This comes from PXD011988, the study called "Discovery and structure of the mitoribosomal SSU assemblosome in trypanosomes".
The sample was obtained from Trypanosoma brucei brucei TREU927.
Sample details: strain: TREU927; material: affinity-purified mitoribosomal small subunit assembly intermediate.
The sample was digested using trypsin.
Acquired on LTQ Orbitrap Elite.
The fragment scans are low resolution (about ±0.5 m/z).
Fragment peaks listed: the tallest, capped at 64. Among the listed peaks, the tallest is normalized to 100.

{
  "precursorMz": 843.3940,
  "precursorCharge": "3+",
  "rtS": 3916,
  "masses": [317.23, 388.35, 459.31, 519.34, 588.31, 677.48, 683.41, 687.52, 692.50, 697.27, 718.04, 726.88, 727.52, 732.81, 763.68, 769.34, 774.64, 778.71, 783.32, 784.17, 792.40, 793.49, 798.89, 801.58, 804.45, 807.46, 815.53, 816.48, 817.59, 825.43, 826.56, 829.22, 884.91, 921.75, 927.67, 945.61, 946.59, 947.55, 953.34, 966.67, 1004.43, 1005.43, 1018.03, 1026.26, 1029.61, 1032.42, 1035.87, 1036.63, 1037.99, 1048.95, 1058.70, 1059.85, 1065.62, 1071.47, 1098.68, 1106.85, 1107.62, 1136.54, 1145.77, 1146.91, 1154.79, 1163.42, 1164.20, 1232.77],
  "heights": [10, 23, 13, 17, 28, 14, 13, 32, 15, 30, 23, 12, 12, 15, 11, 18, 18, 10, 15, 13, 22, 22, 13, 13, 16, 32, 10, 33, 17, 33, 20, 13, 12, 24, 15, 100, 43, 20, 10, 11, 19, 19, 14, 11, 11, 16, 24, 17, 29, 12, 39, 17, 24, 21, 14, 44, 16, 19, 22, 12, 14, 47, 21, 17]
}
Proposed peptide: EGGC[Carbamidomethyl]KTEFGVAC[Carbamidomethyl]SSIEEVEAALGK - 99%
Modified residues: carbamidomethylation on C4 and carbamidomethylation on C12
Calculated mass: 2527.1571 Da
Precursor error: +1.2 ppm
Bond coverage: 13 of 23
Protein: Succinate--CoA ligase [ADP-forming] subunit beta, mitochondrial (Tb10.6k15.3250, Q38AM2)
Residues: 122-145
Taxon: Trypanosoma brucei
Observed mass: 2527.160 Da
What each peak is: 945.61 -> y9, 1163.42 -> b22^2, 1106.85 -> b21^2, 946.59 -> y9 isotope, 1058.70 -> y10, 816.48 -> y8, 687.52 -> y7, 697.27 -> y13^2, 588.31 -> y6, 1065.62 -> b10, 1035.87 -> b19^2, 921.75 -> b17^2, 388.35 -> y4, 792.40 -> b15^2, 1145.77 -> y11, 1136.54 -> b11, 817.59 -> y8 isotope, 1232.77 -> y12, 1059.85 -> y10 isotope, 692.50 -> b13^2, 732.81 -> y14^2, 459.31 -> y5, 683.41 -> b13-H2O^2, 1146.91 -> y11 isotope, 726.88 -> b14-H2O^2, 317.23 -> y3 or b6^2